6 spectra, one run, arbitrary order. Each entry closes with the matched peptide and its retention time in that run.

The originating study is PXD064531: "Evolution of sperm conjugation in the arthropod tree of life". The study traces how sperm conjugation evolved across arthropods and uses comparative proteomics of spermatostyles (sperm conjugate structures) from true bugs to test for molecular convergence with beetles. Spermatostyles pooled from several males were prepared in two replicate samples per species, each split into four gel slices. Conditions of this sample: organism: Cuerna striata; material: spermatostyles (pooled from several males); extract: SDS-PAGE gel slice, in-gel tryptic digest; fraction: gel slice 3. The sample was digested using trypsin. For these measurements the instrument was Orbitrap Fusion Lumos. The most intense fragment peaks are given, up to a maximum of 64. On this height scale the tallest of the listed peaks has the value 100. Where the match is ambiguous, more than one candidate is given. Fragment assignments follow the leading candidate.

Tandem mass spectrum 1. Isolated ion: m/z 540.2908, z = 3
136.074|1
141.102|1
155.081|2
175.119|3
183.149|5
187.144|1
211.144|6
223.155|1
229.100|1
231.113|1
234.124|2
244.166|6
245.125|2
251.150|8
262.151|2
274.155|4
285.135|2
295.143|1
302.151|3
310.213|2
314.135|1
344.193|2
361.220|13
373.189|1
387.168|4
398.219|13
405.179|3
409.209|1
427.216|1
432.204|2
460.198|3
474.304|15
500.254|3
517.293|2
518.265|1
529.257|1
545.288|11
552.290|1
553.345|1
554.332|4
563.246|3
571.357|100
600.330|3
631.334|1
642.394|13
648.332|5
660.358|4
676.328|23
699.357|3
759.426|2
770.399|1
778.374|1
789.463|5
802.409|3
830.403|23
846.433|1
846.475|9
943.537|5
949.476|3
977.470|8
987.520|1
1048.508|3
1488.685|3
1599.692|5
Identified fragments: 155.081 -> int(PG), 175.119 -> y1, 183.149 -> int(PL-28), 211.144 -> int(PL), 223.155 -> a2, 229.100 -> int(MP), 245.125 -> y2-17, 251.150 -> b2, 262.151 -> y2, 285.135 -> int(HF), 295.143 -> int(FF), 302.151 -> int(PGF), 310.213 -> int(PLV), 344.193 -> y3-17, 361.220 -> y3, 373.189 -> int(PGFA), 398.219 -> b3, 432.204 -> int(HFF), 474.304 -> y4, 517.293 -> a4, 545.288 -> b4, 553.345 -> y5-18, 554.332 -> y5-17, 563.246 -> int(HFFM), 571.357 -> y5, 642.394 -> y6, 648.332 -> a5, 676.328 -> b5, 789.463 -> y7, 802.409 -> a7, 830.403 -> b7, 943.537 -> y9, 949.476 -> a8, 977.470 -> b8, 1048.508 -> b9
Best hit: LHFFMPGFAPLVSR (secure)
RT (min): 101.8

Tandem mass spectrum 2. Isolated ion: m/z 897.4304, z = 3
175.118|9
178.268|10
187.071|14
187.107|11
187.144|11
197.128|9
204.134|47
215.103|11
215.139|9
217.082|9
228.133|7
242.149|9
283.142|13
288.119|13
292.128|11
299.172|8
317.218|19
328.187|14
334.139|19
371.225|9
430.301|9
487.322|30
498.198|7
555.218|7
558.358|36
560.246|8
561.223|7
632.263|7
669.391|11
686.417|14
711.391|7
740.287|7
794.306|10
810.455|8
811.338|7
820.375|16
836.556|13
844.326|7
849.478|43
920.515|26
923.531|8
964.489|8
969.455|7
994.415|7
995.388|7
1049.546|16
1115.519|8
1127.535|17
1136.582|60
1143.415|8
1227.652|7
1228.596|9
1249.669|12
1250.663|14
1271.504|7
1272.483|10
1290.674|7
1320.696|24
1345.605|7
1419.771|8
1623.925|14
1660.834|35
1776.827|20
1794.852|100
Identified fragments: 187.071 -> b2, 187.107 -> y2-17, 204.134 -> y2, 217.082 -> int(SE), 228.133 -> int(QV), 242.149 -> int(AGL), 288.119 -> int(EAS), 292.128 -> int(YQ), 299.172 -> int(QVA), 317.218 -> y3, 334.139 -> b3, 371.225 -> int(VAIS), 430.301 -> y4, 487.322 -> y5, 558.358 -> y6, 669.391 -> y7-17, 686.417 -> y7, 740.287 -> b6, 794.306 -> b7-17, 849.478 -> y8, 920.515 -> y9, 1049.546 -> y10, 1136.582 -> y11, 1249.669 -> y12, 1250.663 -> y12 13C, 1271.504 -> b11, 1320.696 -> y13, 1419.771 -> y14
Best hit: GEFYNEASNMQVAISEAYQAGLIGK (secure)
RT (min): 109.9

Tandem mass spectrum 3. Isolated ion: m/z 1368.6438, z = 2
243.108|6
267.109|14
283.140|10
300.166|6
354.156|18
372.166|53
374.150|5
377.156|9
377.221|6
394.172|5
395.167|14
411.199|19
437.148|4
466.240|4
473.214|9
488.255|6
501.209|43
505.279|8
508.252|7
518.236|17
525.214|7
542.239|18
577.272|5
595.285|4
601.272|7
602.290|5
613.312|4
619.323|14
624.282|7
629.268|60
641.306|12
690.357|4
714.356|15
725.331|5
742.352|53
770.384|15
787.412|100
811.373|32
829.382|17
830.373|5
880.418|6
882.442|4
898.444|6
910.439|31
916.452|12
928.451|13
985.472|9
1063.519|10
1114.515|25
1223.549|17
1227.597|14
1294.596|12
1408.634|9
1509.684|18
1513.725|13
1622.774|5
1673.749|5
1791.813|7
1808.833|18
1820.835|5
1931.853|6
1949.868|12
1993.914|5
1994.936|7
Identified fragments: 243.108 -> int(NQ), 267.109 -> int(HE), 283.140 -> int(PAN), 354.156 -> b3-18, 372.166 -> b3, 374.150 -> int(NQM), 377.156 -> int(HEQ-18), 377.221 -> y3, 395.167 -> int(HEQ), 411.199 -> int(PANQ), 437.148 -> int(C(cam)FE), 473.214 -> a4, 488.255 -> y4-17, 501.209 -> b4, 505.279 -> y4, 508.252 -> int(HEQL), 542.239 -> int(PANQM), 601.272 -> a5, 602.290 -> y5-17, 619.323 -> y5, 629.268 -> b5, 641.306 -> int(PANQMV), 690.357 -> y6, 714.356 -> a6, 725.331 -> b6-17, 742.352 -> b6, 770.384 -> y7-17, 787.412 -> y7, 811.373 -> b7-18, 829.382 -> b7, 898.444 -> y8-18, 910.439 -> b8-18, 916.452 -> y8, 928.451 -> b8, 985.472 -> b9, 1063.519 -> y9, 1114.515 -> b10, 1223.549 -> y10, 1227.597 -> b11, 1294.596 -> y11, 1408.634 -> y12, 1509.684 -> y13, 1513.725 -> b14, 1622.774 -> y14, 1673.749 -> b15, 1791.813 -> y16-17, 1808.833 -> y16, 1820.835 -> b16, 1931.853 -> b17-18, 1949.868 -> b17, 1994.936 -> y18
Best hit: AYHEQLSVGEITNAC(cam)FEPANQMVK (secure)
RT (min): 81.2

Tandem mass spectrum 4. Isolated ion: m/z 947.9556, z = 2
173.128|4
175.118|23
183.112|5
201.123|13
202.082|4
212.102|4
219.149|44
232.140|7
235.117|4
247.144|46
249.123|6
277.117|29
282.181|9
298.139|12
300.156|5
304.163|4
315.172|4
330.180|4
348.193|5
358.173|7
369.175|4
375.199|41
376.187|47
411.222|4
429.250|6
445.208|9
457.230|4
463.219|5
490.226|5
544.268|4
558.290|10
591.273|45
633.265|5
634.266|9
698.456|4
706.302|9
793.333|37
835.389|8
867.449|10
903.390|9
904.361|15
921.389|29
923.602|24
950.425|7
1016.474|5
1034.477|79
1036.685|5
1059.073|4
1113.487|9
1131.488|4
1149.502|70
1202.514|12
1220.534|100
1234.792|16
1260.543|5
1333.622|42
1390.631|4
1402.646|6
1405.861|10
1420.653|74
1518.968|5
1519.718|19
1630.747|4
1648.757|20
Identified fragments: 173.128 -> int(SL-28), 175.118 -> y1, 183.112 -> int(SL-18), 201.123 -> int(SL), 219.149 -> a2, 247.144 -> b2, 249.123 -> int(FE-28), 277.117 -> int(FE), 300.156 -> int(LAD), 304.163 -> y2, 348.193 -> a3, 358.173 -> b3-18, 375.199 -> y3, 376.187 -> b3, 463.219 -> int(FEVS), 490.226 -> y4, 591.273 -> y5, 706.302 -> y6, 793.333 -> y7, 903.390 -> y8-18, 904.361 -> y8-17, 921.389 -> y8, 1016.474 -> y9-18, 1034.477 -> y9, 1131.488 -> y10-18, 1149.502 -> y10, 1202.514 -> y11-18, 1220.534 -> y11, 1333.622 -> y12, 1402.646 -> y13-18, 1420.653 -> y13, 1519.718 -> y14, 1630.747 -> y15-18, 1648.757 -> y15
Best hit: VFEVSLADLQSDTDAER (secure)
RT (min): 90.5

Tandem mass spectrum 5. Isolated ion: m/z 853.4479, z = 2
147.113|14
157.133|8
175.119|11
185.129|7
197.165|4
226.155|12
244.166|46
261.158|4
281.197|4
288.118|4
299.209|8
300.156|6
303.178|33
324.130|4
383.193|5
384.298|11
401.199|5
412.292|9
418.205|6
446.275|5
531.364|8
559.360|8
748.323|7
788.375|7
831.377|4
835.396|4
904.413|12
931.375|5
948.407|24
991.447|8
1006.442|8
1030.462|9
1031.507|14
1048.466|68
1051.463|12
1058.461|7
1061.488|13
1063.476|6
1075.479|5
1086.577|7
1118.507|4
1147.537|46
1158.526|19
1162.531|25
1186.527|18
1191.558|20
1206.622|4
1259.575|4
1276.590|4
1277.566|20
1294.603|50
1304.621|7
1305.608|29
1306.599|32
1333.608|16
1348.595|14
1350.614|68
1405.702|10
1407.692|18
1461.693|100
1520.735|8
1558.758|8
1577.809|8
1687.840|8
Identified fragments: 175.119 -> y1, 281.197 -> b3-18, 299.209 -> b3, 303.178 -> y3, 384.298 -> a4, 412.292 -> b4, 418.205 -> y4, 531.364 -> a5, 559.360 -> b5, 748.323 -> y8, 904.413 -> y10, 991.447 -> y11, 1030.462 -> y12-18, 1048.466 -> y12, 1147.537 -> y13, 1276.590 -> y14-18, 1277.566 -> y14-17, 1294.603 -> y14, 1407.692 -> y15
Best hit: KGLLFVGSGVSGGEDGAR (secure)
RT (min): 65.6

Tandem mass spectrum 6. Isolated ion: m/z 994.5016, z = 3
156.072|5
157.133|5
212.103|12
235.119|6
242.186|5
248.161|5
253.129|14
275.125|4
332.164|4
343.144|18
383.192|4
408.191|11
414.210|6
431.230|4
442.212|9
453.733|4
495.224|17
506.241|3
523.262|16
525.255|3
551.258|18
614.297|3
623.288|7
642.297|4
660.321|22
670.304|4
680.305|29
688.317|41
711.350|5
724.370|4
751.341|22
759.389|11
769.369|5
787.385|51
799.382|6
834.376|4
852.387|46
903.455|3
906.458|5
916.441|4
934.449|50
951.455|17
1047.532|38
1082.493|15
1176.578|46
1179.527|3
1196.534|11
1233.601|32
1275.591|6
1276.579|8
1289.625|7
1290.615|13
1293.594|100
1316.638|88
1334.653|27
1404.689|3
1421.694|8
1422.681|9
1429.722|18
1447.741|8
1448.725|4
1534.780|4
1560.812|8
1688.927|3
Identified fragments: 157.133 -> a2, 212.103 -> int(PN), 242.186 -> int(LK), 248.161 -> y2, 275.125 -> int(HH), 332.164 -> int(MVT), 343.144 -> int(PNM), 408.191 -> y3, 442.212 -> int(PNMV), 495.224 -> y4, 523.262 -> a5, 551.258 -> b5, 614.297 -> int(PNMVTA), 623.288 -> y5, 660.321 -> a6, 670.304 -> b6-18, 680.305 -> y6, 688.317 -> b6, 711.350 -> y13(2+), 724.370 -> b13(2+), 751.341 -> y7, 759.389 -> a7, 769.369 -> b7-18, 787.385 -> b7, 834.376 -> y8-18, 852.387 -> y8, 903.455 -> y17(2+), 906.458 -> a8, 916.441 -> b8-18, 934.449 -> b8, 951.455 -> y9, 1047.532 -> b9, 1082.493 -> y10, 1176.578 -> b10, 1179.527 -> y11-17, 1196.534 -> y11, 1233.601 -> b11, 1275.591 -> y12-18, 1276.579 -> y12-17, 1293.594 -> y12, 1316.638 -> b12-18, 1334.653 -> b12, 1421.694 -> y13, 1429.722 -> b13-18, 1447.741 -> b13, 1534.780 -> y14, 1560.812 -> b14, 1688.927 -> b15
Best hit: ALNDHHVFLEGTLLKPNMVTAGQSC(cam)TK (secure)
RT (min): 77.3